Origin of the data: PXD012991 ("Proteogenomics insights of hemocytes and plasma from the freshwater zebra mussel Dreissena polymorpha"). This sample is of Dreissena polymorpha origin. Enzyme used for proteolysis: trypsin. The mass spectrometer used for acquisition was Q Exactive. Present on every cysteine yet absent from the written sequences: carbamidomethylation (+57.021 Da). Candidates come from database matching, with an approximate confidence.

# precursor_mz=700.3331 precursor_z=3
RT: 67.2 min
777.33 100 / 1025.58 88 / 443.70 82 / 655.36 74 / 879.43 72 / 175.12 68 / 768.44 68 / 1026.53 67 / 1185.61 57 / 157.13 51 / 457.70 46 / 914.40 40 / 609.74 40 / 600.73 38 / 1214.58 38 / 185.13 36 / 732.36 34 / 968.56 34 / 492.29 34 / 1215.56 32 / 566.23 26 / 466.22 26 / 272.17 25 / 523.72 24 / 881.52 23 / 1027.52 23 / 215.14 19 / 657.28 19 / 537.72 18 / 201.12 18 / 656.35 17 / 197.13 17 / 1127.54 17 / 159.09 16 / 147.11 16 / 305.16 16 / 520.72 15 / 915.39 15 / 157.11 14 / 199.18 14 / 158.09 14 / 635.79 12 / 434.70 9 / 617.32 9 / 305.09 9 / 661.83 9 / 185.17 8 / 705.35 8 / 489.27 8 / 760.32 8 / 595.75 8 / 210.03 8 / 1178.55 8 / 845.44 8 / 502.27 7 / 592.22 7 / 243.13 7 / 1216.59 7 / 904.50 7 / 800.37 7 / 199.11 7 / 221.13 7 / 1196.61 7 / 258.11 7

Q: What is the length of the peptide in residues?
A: Number of residues: 17.

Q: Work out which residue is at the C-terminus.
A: R = arginine.

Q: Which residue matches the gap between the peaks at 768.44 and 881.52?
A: The separation is 113.08, consistent with leucine or isoleucine (L/I) at residue mass 113.08.

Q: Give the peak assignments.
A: 777.33 = b6 | 1025.58 = y9 | 655.36 = y5 | 175.12 = y1 | 768.44 = y6 | 1185.61 = y10 | 457.70 = b7++ | 914.40 = b7 | 609.74 = b10++ | 600.73 = b10-H2O++ | 968.56 = y8 | 492.29 = y4 | 566.23 = b9++ | 881.52 = y7 | 657.28 = b11-H2O++ | 537.72 = b8++ | 201.12 = int SL | 305.16 = y2-NH3 | 157.11 = y1-H2O | 158.09 = y1-NH3 | 305.09 = int CGS | 661.83 = y11++ | 760.32 = b6-NH3 | 502.27 = b4 | 199.11 = int PT

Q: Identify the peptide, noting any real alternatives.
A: RPTFCDHCGSLLYGLFR
Certainty: high

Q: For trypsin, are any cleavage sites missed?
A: No missed sites.

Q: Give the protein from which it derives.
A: Protein kinase C (DPMN_093757, A0A9D4L651), residues 252 to 268.

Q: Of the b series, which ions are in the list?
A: b4, b6, b7, b8, b9 and b10.